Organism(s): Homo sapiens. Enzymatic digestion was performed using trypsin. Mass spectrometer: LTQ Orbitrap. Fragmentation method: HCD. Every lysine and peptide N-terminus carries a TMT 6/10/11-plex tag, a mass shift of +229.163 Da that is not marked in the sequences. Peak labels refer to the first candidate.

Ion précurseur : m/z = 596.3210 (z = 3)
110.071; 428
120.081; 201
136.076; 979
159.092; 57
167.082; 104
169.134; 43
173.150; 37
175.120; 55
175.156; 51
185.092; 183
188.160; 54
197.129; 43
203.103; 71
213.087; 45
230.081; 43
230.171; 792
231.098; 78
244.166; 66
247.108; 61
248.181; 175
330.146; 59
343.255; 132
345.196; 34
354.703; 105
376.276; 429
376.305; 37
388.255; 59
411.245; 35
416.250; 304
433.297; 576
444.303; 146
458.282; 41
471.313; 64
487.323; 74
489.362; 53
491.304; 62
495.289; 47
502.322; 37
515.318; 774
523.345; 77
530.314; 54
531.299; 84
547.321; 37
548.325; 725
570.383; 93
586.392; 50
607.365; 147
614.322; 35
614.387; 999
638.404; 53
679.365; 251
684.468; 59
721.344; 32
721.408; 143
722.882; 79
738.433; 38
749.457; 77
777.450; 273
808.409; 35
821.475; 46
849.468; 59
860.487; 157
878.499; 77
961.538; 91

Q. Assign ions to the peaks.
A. 376.276: y_1 +K, 433.297: y_2 +G, 548.325: y_3 +N[Deamidated], 679.365: y_4 +M, 808.409: y_5 +E, 416.250: b_1 +W, 515.318: b_2 +V, 614.387: b_3 +V, 777.450: b_4 +Y, 878.499: b_5 +T, 530.314: y_3-H2O, 531.299: y_3-NH3, 860.487: b_5-H2O, 961.538: b_6-H2O, 388.255: a_1, 487.323: a_2, 586.392: a_3, 749.457: a_4, 185.092: int TT-H2O, 203.103: int TT, 213.087: int TE-H2O, 231.098: int TE, 136.076: imm Y, 159.092: imm W, 230.171: intact tag

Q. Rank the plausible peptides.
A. WVVYTTEMN[Deamidated]GK, probability 0.99

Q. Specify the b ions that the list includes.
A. b1, b2, b3, b4 and b5.